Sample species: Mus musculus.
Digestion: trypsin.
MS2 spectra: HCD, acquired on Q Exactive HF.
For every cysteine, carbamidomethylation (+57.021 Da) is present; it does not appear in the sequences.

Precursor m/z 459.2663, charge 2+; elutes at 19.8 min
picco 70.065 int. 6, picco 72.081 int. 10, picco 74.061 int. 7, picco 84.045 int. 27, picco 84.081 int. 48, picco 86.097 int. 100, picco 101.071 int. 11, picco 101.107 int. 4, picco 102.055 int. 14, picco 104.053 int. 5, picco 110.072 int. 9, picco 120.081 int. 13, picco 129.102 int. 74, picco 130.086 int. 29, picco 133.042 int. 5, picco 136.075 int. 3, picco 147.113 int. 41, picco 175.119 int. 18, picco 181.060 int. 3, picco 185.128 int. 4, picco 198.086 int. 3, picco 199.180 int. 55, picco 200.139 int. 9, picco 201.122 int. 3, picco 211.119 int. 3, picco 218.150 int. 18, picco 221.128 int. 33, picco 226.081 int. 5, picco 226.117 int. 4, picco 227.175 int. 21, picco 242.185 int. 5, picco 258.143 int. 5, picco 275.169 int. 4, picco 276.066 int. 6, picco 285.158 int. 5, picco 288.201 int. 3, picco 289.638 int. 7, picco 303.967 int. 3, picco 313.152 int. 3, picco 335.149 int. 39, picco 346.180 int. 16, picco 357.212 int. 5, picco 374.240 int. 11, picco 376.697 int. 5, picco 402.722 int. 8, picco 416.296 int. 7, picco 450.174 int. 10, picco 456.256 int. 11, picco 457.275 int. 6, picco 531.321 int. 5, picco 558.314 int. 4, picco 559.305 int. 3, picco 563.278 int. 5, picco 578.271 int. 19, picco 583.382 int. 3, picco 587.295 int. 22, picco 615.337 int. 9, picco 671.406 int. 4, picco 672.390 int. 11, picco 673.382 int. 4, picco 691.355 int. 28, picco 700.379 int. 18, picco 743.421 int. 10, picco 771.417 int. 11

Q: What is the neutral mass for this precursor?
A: Evaluating 2 × (m/z − 1.00728) gives 916.518 Da.

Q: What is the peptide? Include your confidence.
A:
1. LIIKDCR, confident

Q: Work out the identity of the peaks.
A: y1 (175.119); y2 (335.149); y3 (450.174); y4 (578.271); y4 2+ (289.638); y5 (691.355); y5 2+ (346.180); y6 2+ (402.722); b2 (227.175); b5 (583.382); a2 (199.180); internal-IKD (357.212); imm(K-NH3) (84.081); imm(L/I) (86.097); imm(K) (101.107); imm(C(cam)) (133.042)
Probable second peptide in the scan: ARVEMLAK, charge 2, m/z 459.27; its peaks: y1 (147.113); y2 (218.150); b4 (456.256); b5 (587.295); b6 (700.379); b7 (771.417)